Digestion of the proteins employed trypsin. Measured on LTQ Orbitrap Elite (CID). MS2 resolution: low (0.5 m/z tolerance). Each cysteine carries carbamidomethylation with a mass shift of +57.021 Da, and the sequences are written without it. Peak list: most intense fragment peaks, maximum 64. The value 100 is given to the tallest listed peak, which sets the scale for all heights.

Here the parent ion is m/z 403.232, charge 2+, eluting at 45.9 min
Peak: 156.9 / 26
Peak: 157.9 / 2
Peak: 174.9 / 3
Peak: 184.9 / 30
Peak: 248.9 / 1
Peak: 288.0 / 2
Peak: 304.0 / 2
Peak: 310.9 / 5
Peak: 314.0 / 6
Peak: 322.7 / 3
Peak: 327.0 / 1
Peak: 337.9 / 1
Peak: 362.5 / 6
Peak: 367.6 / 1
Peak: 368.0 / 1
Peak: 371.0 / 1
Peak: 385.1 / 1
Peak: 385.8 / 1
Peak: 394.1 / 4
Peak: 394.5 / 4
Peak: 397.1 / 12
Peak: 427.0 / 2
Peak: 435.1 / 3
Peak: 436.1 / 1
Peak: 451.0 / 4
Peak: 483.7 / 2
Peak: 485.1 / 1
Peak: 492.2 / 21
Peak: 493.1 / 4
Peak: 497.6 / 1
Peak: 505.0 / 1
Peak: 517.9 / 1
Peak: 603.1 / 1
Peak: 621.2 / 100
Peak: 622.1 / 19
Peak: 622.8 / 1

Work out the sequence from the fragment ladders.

Precursor m/z = 403.232, charge = 2+, neutral mass = 804.449 Da.

From a start of water plus a proton (19.018), the y ions read from the C-terminal end:
y1 174.9: +155.9 = R
y2 288.0: +113.1 = L/I
y3 435.1: +147.1 = F
y4 492.2: +57.1 = G
y5 621.2: +129.0 = E
End of the y ladder to MH+: 184.3 = possibly A + L/I, or P + S

b ladder (N-terminus first), start = proton (1.007):
b2 184.9: +183.9 = possibly A + L/I, or P + S
b3 314.0: +129.1 = E

These steps get as far as <gap 183.9>EGFLR, leaving the gaps open. Read L as L or I.

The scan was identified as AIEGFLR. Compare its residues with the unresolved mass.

Gap 183.9 -> AI (184.121)
Calculated mass 804.449 Da; observed 804.449 Da.

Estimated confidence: very high
Fragment annotation:
mz,ion
156.9,y1-H2O or a2
174.9,y1
184.9,b2
288.0,y2
310.9,y5++
314.0,b3
394.1,prec-H2O++
435.1,y3
436.1,y3 iso1
492.2,y4
493.1,y4 iso1
621.2,y5
622.1,y5 iso1